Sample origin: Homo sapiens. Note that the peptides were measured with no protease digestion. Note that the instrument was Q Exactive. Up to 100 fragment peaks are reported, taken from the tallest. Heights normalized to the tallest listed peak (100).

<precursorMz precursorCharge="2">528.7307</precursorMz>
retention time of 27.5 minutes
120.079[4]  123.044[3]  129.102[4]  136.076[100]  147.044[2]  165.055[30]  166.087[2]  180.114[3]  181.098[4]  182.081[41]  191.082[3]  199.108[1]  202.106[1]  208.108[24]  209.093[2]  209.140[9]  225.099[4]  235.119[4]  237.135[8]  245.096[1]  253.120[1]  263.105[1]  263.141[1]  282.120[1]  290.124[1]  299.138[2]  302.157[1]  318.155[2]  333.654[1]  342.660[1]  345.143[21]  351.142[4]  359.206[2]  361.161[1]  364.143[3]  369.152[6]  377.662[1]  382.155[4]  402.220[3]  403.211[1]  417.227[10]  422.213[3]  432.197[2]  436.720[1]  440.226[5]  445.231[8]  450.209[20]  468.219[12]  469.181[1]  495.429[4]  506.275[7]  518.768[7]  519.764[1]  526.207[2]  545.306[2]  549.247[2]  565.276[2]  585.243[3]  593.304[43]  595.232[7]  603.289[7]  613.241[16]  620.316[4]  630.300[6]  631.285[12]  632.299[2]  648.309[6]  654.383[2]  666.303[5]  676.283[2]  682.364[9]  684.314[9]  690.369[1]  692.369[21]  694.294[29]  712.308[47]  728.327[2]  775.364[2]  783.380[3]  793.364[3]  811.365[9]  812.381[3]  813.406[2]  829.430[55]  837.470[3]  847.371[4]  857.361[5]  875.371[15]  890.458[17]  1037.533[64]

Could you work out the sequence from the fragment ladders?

The uncharged mass of the precursor at m/z 528.7307 (2+) is 1055.447 Da.

b ladder from the N-terminus, baseline proton = 1.007:
b2 245.096: +244.089 = possibly D + E, or M(+15.99) + P (order not shown)
b3 382.155: +137.059 = H
b4 469.181: +87.026 = S
b5 526.207: +57.026 = G
b6 613.241: +87.034 = S
b7 712.308: +99.067 = V
b8 875.371: +163.063 = Y
Going from the last b ion to the whole peptide (MH+ minus water): 163.07 = Y

That gives (244.089 Da)HSGSVYY; these steps do not settle the rest.

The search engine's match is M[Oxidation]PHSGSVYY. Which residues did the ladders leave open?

244.089 = M[Oxidation]P (calculated 244.088)
Total: 1055.438 Da calculated, 1055.447 Da from the precursor.

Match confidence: 99%
Peak identities:
  136.076 immonium Y
  181.098 b2-CH4SO
  182.081 y1
  245.096 b2
  282.120 int. HSG
  318.155 b3-CH4SO
  345.143 y2
  364.143 b3-H2O
  369.152 int. HSGS
  382.155 b3
  469.181 b4
  526.207 b5
  565.276 int. PHSGSV
  585.243 a6
  595.232 b6-H2O
  613.241 b6
  648.309 b7-CH4SO
  684.314 a7
  694.294 b7-H2O
  712.308 b7
  847.371 a8
  857.361 b8-H2O
  875.371 b8